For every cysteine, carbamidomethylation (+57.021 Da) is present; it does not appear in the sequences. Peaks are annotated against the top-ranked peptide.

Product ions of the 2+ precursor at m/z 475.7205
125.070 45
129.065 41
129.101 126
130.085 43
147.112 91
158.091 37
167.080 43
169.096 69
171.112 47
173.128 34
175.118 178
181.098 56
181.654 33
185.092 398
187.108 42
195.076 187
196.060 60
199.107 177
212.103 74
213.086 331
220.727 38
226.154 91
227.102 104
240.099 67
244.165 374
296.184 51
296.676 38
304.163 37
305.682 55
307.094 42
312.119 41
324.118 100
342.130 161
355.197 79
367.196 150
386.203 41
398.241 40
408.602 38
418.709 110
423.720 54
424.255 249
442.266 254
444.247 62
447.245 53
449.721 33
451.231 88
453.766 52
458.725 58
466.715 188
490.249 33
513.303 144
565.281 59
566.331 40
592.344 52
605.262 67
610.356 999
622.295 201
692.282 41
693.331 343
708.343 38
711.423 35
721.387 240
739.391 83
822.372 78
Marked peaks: 175.118: y1 +R, 304.163: y2 +E, 451.231: y3 +F, 565.281: y4 +N, 622.295: y5 +G, 693.331: y6 +A, 822.372: y7 +E, 158.091: y1-NH3, 605.262: y5-NH3, 240.099: b2-H2O, 312.119: b3-NH3, 466.715: p-H2O++
Hits:
  QEAGNFER (confidence 0.99)
Modifications: none | Molecular formula: C39H59N13O15 | Calculated monoisotopic mass: 949.4254 Da | Share of listed intensity explained: 19% | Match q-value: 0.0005 | From protein: ESAT-6-like protein EsxB (esxB, P9WNK5) | Location: 13-20 | Taxon: Mycobacterium tuberculosis | Stretches of unproven order: none

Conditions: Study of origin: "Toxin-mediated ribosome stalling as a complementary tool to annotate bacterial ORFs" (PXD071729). Sample source (organism): Mycobacterium tuberculosis H37Rv. Digestion protease: trypsin. Measured on Orbitrap Eclipse.